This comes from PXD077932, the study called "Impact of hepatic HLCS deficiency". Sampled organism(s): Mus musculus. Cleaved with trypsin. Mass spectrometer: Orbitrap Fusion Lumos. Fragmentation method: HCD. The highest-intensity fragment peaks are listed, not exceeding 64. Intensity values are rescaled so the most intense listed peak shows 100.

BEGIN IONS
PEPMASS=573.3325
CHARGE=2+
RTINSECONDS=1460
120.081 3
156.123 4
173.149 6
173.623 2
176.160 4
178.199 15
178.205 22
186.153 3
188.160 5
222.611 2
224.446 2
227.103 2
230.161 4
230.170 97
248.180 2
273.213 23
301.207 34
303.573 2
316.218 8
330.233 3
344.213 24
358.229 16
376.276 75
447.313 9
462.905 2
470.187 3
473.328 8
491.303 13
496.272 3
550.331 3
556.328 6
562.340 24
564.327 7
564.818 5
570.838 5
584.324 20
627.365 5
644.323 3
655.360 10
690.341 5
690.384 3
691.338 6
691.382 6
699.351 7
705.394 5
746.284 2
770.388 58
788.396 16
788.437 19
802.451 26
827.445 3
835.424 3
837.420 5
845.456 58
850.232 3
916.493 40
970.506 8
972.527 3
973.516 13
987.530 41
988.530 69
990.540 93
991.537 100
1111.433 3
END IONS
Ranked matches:
#1 [TMT6plex]-AGPEADK[TMT6plex] 0.99
Calculated mass: 1144.6494 Da
Mass error: +0.9 ppm
Bonds covered: 6 of 6
Species: Mus musculus
Residues whose order the peaks leave open: none
Interpreted peaks: 230.170 = cleaved tag, 376.276 = y1+, 845.456 = y6+, 770.388 = b6+, 301.207 = b1+, 562.340 = y3+, 273.213 = a1+, 584.324 = b4+, 788.437 = y5+, 358.229 = b2+, 491.303 = y2+, 655.360 = b5+, 564.327 = parent-H2O++, 556.328 = a4+, 691.382 = y4+, 627.365 = a5+, 564.818 = parent-NH3++, 827.445 = y6-H2O+, 330.233 = a2+